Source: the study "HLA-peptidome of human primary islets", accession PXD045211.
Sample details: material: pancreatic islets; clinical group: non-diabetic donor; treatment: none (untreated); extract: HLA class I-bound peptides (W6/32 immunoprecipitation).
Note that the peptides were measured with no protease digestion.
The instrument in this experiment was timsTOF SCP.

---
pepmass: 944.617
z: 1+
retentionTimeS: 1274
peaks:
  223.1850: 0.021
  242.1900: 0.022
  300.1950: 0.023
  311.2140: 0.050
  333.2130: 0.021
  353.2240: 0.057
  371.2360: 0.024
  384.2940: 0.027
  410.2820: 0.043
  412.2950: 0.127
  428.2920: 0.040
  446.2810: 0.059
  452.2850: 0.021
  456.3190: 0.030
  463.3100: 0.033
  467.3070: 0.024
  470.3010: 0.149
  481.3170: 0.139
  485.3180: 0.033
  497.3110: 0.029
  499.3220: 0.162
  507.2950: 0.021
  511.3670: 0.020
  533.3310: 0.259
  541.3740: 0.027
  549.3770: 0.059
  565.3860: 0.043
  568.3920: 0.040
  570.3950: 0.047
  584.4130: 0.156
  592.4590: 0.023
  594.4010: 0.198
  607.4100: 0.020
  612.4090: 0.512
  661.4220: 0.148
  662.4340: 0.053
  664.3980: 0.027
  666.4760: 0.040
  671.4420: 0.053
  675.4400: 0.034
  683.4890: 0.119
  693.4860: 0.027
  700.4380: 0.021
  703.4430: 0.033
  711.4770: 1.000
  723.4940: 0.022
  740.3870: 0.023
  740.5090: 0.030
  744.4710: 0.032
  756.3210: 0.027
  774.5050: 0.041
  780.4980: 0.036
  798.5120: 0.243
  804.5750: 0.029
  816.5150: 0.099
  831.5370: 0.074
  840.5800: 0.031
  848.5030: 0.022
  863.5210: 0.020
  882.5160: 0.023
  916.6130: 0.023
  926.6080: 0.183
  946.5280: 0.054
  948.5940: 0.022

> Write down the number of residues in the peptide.
Residue count: 9.

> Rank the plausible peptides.
LGLKSLVSK (prob. 90%) or LGIKSLVSK (prob. 10%)
These differ only by I and L, which have the same mass.

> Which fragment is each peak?
333.2130 -> y(3)+ | 533.3310 -> y(5)+ | 661.4220 -> y(6)+ | 774.5050 -> y(7)+ | 831.5370 -> y(8)+ | 412.2950 -> b(4)+ | 499.3220 -> b(5)+ | 612.4090 -> b(6)+ | 711.4770 -> b(7)+ | 798.5120 -> b(8)+ | 428.2920 -> y(4)-H2O+ | 481.3170 -> b(5)-H2O+ | 594.4010 -> b(6)-H2O+ | 693.4860 -> b(7)-H2O+ | 780.4980 -> b(8)-H2O+ | 384.2940 -> a(4)+ | 584.4130 -> a(6)+ | 683.4890 -> a(7)+ | 926.6080 -> precursor-H2O+ | 242.1900 -> internal LK | 300.1950 -> internal SLV | 662.4340 -> y(6)+ M+1

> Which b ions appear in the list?
b4, b5, b6, b7 and b8.

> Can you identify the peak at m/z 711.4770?
The ion at m/z 711.4770 is b(7)+, corresponding to the first 7 residues (LGLKSLV), charge 1+.